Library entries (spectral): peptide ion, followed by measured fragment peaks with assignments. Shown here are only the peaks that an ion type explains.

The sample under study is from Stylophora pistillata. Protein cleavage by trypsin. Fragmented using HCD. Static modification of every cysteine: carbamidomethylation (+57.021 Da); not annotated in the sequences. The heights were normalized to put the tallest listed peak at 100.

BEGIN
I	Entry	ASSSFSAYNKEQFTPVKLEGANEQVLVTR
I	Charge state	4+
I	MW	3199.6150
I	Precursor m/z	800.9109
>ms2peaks
488.318/100 "y4"; 587.387/67 "y5"; 120.081/54 "Imm-F"; 715.446/47 "y6"; 826.970/47 "y15++"; 375.235/44 "y3";
1086.585/44 "y10"; 1215.628/36 "y11"; 907.812/30 "y24+++"; 159.076/29 "b2"; 136.075/28 "Imm-Y"; 276.165/24 "y2";
228.098/23 "b3-H2O"; 315.129/22 "b4-H2O"; 1328.710/22 "y12"; 175.119/21 "y1"; 728.912/18 "y13++"; 131.081/17 "a2";
958.531/17 "y8"; 818.452/17 "y15-NH3++"; 258.144/15 "int. KE"
END
Probability: 99%

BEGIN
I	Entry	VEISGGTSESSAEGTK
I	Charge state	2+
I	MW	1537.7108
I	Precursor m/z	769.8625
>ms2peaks
229.118/100 "b2"; 1197.522/82 "y13"; 1110.489/50 "y12"; 201.123/40 "a2"; 895.400/26 "y9"; 1310.607/24 "y14";
1053.467/22 "y11"; 679.325/15 "y7"; 996.445/13 "y10"; 342.202/12 "b3"; 1179.512/12 "y13-H2O"; 808.367/10 "y8";
305.181/9 "y3"; 646.800/7 "y14-H2O++"; 655.806/7 "y14++"; 1092.483/7 "y12-H2O"; 590.257/7 "y13-H2O++"; 505.260/6 "y5";
592.294/5 "y6"; 434.225/5 "y4"; 429.232/5 "b4"; 1292.596/4 "y14-H2O"; 546.745/4 "y12-H2O++"; 147.113/3 "y1";
1035.449/3 "y11-H2O"; 129.102/3 "y1-H2O"; 411.224/2 "b4-H2O"; 217.082/2 "int. SE"; 599.266/2 "y13++"; 303.129/2 "int. SGGT"
END
Probability: 99%

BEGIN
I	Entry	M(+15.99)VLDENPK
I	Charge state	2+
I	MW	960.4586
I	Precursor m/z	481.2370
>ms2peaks
219.116/100 "a2"; 715.362/89 "y6"; 602.279/43 "y5"; 244.166/39 "y2"; 449.238/28 "parent-CH4SO++"; 487.250/26 "y4";
247.111/20 "b2"; 814.428/12 "y7"; 129.102/9 "y1-H2O"; 360.195/8 "b3"; 226.155/8 "y2-H2O"; 469.240/7 "y4-H2O";
183.112/6 "b2-CH4SO"; 147.113/6 "y1"; 341.181/6 "y3-NH3"; 472.203/5 "int. LDEN"; 296.196/2 "b3-CH4SO"; 698.331/2 "y6-NH3";
472.724/2 "parent-NH3++"; 654.312/2 "b6-CH4SO"; 201.123/2 "int. LD-CO"; 229.118/2 "int. LD"
END
Probability: 99%

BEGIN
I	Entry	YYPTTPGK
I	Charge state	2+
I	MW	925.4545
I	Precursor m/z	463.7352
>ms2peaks
136.076/100 "Imm-Y"; 299.139/77 "a2"; 600.336/63 "y6"; 301.187/58 "y3"; 300.670/33 "y6++"; 402.234/12 "y4";
503.283/7 "y5"; 384.223/7 "y4-H2O"; 582.322/6 "y6-H2O"; 129.102/5 "y1-H2O"; 327.133/5 "b2"; 204.135/4 "y2";
147.113/4 "y1"; 283.177/2 "y3-H2O"; 763.400/2 "y7"; 130.086/1 "y1-NH3"
END
Probability: 99%

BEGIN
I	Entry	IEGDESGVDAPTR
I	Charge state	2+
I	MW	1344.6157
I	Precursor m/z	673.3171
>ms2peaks
1103.496/100 "y11"; 215.139/56 "a2"; 802.405/46 "y8"; 444.256/45 "y4"; 243.134/41 "b2"; 715.372/38 "y7";
559.286/26 "y5"; 931.447/26 "y9"; 1232.532/22 "y12"; 373.219/22 "y3"; 175.119/11 "y1"; 284.088/10 "int. EGD-H2O";
302.097/8 "int. EGD"; 1214.526/7 "y12-H2O"; 658.348/7 "y6"; 415.179/7 "b4"; 300.155/6 "b3"; 913.433/6 "y9-H2O"
END
Probability: 99%